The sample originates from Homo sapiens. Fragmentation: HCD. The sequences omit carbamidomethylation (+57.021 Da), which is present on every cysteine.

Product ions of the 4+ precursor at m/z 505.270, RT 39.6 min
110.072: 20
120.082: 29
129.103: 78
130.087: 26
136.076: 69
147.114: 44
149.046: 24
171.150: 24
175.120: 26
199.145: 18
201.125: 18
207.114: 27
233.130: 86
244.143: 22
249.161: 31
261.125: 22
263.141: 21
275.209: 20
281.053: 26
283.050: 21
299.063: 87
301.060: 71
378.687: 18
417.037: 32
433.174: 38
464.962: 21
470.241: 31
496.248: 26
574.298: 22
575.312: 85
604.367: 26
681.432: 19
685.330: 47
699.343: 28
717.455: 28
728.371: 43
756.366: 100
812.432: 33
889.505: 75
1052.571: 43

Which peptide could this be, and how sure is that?
SRPESQALPYGDISELKK [99%]

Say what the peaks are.
y1 at 147.114, y2 at 275.209, y5 at 604.367, y6 at 717.455, y8 at 889.505, y9 at 1052.571, y10++ at 575.312, b2 at 244.143, b4 at 470.241, b6 at 685.330, b7 at 756.366, b7++ at 378.687, y1-H2O at 129.103, y1-NH3 at 130.087, b13-NH3++ at 699.343, a7 at 728.371, int. IS at 201.125, int. PY-CO at 233.130, int. PY at 261.125, int. PYGD at 433.174, Imm-Y at 136.076

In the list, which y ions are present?
y1, y2, y5, y6, y8, y9 and y10.

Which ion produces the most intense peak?
At m/z 756.366 the ion is b7, which denotes the first 7 residues (SRPESQA), charge 1+.